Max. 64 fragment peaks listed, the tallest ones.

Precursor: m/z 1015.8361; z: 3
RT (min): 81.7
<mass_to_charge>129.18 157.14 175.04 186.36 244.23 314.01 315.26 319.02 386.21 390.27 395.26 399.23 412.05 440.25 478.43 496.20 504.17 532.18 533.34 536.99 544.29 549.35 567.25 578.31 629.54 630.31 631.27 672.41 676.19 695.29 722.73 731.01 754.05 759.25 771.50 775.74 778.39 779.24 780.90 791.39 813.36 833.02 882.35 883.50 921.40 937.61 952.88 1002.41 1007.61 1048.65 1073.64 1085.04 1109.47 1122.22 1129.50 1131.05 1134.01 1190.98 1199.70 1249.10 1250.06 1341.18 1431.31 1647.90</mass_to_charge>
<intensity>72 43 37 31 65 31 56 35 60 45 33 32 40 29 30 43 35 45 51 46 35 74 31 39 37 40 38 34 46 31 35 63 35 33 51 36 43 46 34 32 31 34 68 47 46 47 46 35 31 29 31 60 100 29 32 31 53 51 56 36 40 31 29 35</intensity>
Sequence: ALSNYVMVMQHGEVVEEGPAEEIFAAPK
Match probability: 50%
Competing matches: ALSNYVMVMQHGQVVEEGPAEEIFAAPK as its M+1 isotope (40%)
The fragments do not clearly separate these candidates.
Measured neutral mass: 3044.486 Da
Interpreted peaks (top candidate): 129.18 = y1-H2O | 157.14 = a2 | 244.23 = y2 | 315.26 = y3 | 386.21 = b4 or y4 | 533.34 = y5 | 536.99 = y10++ | 549.35 = b5 | 630.31 = b6-H2O or y12++ | 731.01 = b13++ | 1129.50 = y11 | 1134.01 = y21++ | 1199.70 = y22++ | 1249.10 = y23++ | 1431.31 = y26++

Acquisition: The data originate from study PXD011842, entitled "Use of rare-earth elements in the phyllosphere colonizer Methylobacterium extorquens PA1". Taxon: Methylorubrum extorquens PA1. The enzyme used for digestion was trypsin. Instrument = Orbitrap Fusion; fragmentation = HCD. MS2 resolution: low (0.5 m/z tolerance).